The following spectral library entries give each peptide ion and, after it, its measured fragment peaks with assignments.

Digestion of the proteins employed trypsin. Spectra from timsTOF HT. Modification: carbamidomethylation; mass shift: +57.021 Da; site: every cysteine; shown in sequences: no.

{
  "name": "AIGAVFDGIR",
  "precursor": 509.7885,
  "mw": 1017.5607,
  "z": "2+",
  "ms2": [[239.178,2],[242.155,2],[345.225,14,"y3"],[403.689,3],[440.226,2],[460.250,6,"y4"],[460.264,2],[600.341,3],[601.353,6],[603.279,2],[607.319,30,"y5"],[613.279,2],[630.948,2],[674.388,2],[706.386,23,"y6"],[706.393,12],[770.438,2],[771.446,4],[773.386,2],[777.427,5,"y7"],[778.433,5],[834.451,100,"y8"],[834.473,2],[835.489,3],[957.512,9]]
}
Match probability: 0.99

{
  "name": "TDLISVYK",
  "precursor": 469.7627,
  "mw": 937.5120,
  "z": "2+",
  "ms2": [[229.120,4,"internal DL"],[282.180,3,"internal ISV-18"],[284.158,3],[284.163,2],[292.167,3,"y2-18"],[292.170,2],[296.198,4,"internal LIS-18"],[300.191,4,"internal ISV"],[310.177,31,"y2"],[312.160,4,"b3-18"],[314.207,5,"internal LIS"],[330.167,6,"b3"],[342.203,3,"internal DLI"],[350.165,2],[385.278,3],[395.266,8],[397.241,4],[397.249,5],[409.244,7,"y3"],[411.224,12],[413.276,4,"internal LISV"],[429.236,2,"internal DLIS"],[435.257,4],[443.254,4,"b4"],[448.259,2],[496.277,77,"y4"],[510.296,6],[530.280,4,"b5"],[548.347,2],[576.331,2],[609.360,74,"y5"],[636.337,3],[704.429,4,"y6-18"],[722.447,100,"y6"],[723.427,3],[732.419,3],[819.464,5,"y7-18"],[837.471,53,"y7"],[839.492,2],[937.521,3]]
}
Match probability: 0.85
Could also be: TDLVTVYK - 0.15

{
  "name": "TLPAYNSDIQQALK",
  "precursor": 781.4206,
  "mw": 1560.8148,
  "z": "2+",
  "ms2": [[332.164,4,"internal PAY"],[383.231,2,"b4"],[441.286,1,"y4-18"],[446.202,1,"internal PAYN"],[446.210,2],[459.291,1,"y4"],[518.305,1],[544.759,2],[551.200,1],[612.240,1],[648.260,2,"internal PAYNSD"],[656.830,2],[660.333,2,"b6"],[665.838,2,"y12-17^2"],[675.848,4],[700.438,2,"y6"],[729.354,1,"b7-18"],[815.474,3,"y7"],[902.493,7,"y8"],[1016.528,2],[1016.541,5,"y9"],[1017.474,3],[1070.496,1],[1180.605,1],[1181.604,2],[1251.643,1],[1330.685,6,"y12-17"],[1347.697,100,"y12"]]
}
Match probability: 0.99

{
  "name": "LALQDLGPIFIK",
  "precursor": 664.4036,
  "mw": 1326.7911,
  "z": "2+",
  "ms2": [[229.119,6,"internal DL"],[255.131,6],[298.215,8,"b3"],[328.188,7],[357.177,15,"internal LQD"],[407.266,11,"y3"],[413.244,9],[470.263,12,"internal LQDL"],[500.330,8],[507.295,10,"y9-17^2"],[523.286,8,"b5-18"],[529.315,6],[541.285,6],[541.301,11,"b5"],[617.399,49,"y5"],[654.369,8],[674.426,81,"y6"],[737.415,6],[787.508,65,"y7"],[788.389,6],[788.401,17],[859.500,22],[902.535,100,"y8"],[903.428,28],[904.534,8],[1002.496,21],[1013.564,14,"y9-17"],[1013.571,12],[1030.590,27],[1030.594,58,"y9"],[1101.559,8],[1102.576,8],[1125.657,32,"y10-18"],[1143.671,9,"y10"],[1143.688,40],[1327.787,32]]
}
Match probability: 0.99